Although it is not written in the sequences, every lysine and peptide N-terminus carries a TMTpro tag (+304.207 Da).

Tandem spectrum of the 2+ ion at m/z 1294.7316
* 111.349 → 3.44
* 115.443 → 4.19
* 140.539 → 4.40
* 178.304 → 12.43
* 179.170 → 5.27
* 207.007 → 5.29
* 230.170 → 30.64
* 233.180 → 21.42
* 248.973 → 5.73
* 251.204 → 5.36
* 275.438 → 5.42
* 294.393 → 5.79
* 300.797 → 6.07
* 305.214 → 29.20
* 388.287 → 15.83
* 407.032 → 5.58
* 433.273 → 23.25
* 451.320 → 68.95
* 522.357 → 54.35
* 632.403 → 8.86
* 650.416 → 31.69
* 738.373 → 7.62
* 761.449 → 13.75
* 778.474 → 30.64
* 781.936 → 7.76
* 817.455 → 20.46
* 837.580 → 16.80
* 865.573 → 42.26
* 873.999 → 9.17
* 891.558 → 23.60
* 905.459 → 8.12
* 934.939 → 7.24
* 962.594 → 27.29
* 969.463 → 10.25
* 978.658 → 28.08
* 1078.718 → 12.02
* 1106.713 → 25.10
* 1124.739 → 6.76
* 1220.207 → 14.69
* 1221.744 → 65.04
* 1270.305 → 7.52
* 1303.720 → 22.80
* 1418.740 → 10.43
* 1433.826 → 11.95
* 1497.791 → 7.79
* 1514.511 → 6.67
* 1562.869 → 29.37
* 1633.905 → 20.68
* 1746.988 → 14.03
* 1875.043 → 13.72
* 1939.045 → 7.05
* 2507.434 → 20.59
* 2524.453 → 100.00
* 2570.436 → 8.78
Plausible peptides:
1. QKLQDM(ox)EEALQQAK: 99%
Mods: oxidation on M6
Formula: C93[13C]21H193N23[15N]6O35S
Theoretical neutral mass: 2587.4461 Da
Matched intensity: 62%
Bonds covered: 11 of 13
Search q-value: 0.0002
Source protein: Keratin, type II cytoskeletal 1b (Krt77, Q6IFZ6)
Ion assignments: 451.320 -> y1+, 1221.744 -> b5+, 522.357 -> y2+, 865.573 -> b2+, 650.416 -> y3+, 778.474 -> y4+, 1562.869 -> b8-CH4SO+, 305.214 -> whole tag, 978.658 -> b3+, 962.594 -> y6+, 1106.713 -> b4+, 891.558 -> y5+, 433.273 -> b1+, 1303.720 -> y9-CH4SO+, 1633.905 -> b9-CH4SO+, 837.580 -> a2+, 1746.988 -> b10-CH4SO+, 761.449 -> y4-NH3+, 1875.043 -> b11-CH4SO+, 1078.718 -> a4+, 1433.826 -> b7-CH4SO+, 1418.740 -> y10-CH4SO+, 632.403 -> y3-H2O+, 1939.045 -> b11+

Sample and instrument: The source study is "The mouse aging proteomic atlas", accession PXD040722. Organism: Mus musculus. The sample: strain: C57BL/6J; genotype: wild type; mixed in run: ages 6, 15, 24 and 30 months. The proteins had been digested by trypsin. Instrument of acquisition: Orbitrap Fusion Lumos.